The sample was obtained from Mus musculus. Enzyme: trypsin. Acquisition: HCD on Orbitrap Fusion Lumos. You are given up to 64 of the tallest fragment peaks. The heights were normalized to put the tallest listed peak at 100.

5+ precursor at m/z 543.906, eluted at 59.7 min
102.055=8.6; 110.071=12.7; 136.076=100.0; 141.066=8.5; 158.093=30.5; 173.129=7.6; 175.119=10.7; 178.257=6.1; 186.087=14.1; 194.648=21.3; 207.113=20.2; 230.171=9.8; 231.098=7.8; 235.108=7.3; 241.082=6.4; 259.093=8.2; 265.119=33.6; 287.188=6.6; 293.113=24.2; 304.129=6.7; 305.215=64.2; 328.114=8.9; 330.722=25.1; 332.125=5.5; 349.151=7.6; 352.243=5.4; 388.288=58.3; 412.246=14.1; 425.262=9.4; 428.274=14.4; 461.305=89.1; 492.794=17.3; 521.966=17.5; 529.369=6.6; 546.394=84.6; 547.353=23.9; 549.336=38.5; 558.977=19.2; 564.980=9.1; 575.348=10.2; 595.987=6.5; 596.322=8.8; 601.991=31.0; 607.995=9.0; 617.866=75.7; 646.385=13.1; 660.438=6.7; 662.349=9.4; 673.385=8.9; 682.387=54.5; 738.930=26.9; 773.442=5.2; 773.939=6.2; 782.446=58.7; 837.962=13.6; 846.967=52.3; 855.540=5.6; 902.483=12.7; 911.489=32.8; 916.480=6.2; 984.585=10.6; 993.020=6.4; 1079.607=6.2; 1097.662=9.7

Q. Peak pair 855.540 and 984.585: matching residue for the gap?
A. Measured gap 129.045 versus residue mass 129.043: a match to glutamate (E).

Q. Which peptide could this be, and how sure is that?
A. LK[+304.2071]NAYEESLEHLETFK[+304.2071]R, 0.99

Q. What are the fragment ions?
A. 102.055 E immonium; 110.071 H immonium; 136.076 Y immonium; 158.093 y1-NH3; 175.119 y1; 186.087 int(NA); 207.113 int(AY-CO); 231.098 int(ET); 235.108 int(AY); 241.082 int(EE-H2O); 259.093 int(EE); 265.119 int(YE-CO); 293.113 int(YE); 305.215 whole tag; 330.722 b3^2+; 349.151 int(NAY); 412.246 y7^3+; 428.274 y4^2+; 492.794 y5^2+; 521.966 y10^3+; 529.369 b2-NH3; 546.394 b2; 547.353 int(K[+304.2071]N); 549.336 y6^2+; 564.980 y11^3+; 607.995 y12^3+; 617.866 y7^2+; 660.438 b3; 662.349 y13^3+; 673.385 y8-H2O^2+; 682.387 y8^2+; 738.930 y9^2+; 773.442 y10-H2O^2+; 773.939 y10-NH3^2+; 782.446 y10^2+; 837.962 y11-H2O^2+; 846.967 y11^2+; 855.540 y4; 902.483 y12-H2O^2+; 911.489 y12^2+; 984.585 y5; 993.020 y13^2+; 1097.662 y6

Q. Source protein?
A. Myosin-6 (Myh6, Q02566), residues 1486 to 1502; number of other genes with the same peptide: 1.

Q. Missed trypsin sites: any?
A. The peptide has 2, after K2 and K16.